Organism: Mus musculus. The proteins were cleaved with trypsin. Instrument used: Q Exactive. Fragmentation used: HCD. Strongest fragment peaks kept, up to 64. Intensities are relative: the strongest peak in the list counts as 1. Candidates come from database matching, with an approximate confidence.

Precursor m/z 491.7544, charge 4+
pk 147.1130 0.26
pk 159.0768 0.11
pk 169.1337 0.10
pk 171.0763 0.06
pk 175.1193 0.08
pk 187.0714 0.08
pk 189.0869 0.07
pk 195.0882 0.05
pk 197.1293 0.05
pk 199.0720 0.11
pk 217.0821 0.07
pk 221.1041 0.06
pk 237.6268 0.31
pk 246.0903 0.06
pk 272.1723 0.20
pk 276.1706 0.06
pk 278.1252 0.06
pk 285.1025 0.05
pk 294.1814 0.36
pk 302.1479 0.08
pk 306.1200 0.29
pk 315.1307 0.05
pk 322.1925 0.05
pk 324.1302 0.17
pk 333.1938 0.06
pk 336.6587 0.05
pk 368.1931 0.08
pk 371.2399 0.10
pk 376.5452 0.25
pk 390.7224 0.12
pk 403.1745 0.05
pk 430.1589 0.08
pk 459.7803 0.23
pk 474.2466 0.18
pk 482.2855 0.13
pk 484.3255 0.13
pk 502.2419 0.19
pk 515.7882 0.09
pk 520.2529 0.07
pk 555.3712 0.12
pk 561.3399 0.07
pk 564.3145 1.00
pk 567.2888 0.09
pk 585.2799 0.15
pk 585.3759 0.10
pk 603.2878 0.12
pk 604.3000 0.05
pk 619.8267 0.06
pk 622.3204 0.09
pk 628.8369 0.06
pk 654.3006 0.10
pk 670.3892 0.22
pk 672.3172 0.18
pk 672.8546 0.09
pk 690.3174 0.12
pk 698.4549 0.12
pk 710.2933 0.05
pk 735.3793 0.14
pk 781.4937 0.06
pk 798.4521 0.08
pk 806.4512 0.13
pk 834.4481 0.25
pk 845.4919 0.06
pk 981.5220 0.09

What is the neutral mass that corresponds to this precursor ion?
1962.988 Da, i.e. (m/z − 1.00728) × 4.

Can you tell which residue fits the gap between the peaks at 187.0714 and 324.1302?
The separation is 137.0588, consistent with histidine (H) at residue mass 137.0589.

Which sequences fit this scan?
EGHPVTSEPSRPEPAVFK
Probability: 99%
Alternative assignments: none close

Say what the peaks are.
{"147.1130": "y1 +K", "294.1814": "y2 +F", "197.1293": "y3++ +V", "561.3399": "y5 +PA", "515.7882": "y9++", "564.3145": "y10++ +P", "376.5452": "y10+++", "628.8369": "y11++ +E", "187.0714": "b2 +EG", "324.1302": "b3 +H", "520.2529": "b5 +PV", "276.1706": "y2-H2O", "619.8267": "y11-H2O++", "306.1200": "b3-H2O", "403.1745": "b4-H2O", "502.2419": "b5-H2O", "603.2878": "b6-H2O", "302.1479": "b6-H2O++", "690.3174": "b7-H2O", "159.0768": "a2", "171.0763": "int TS-H2O", "189.0869": "int TS", "195.0882": "int GH", "199.0720": "int SE-H2O", "217.0821": "int SE", "567.2888": "int PSRPE"}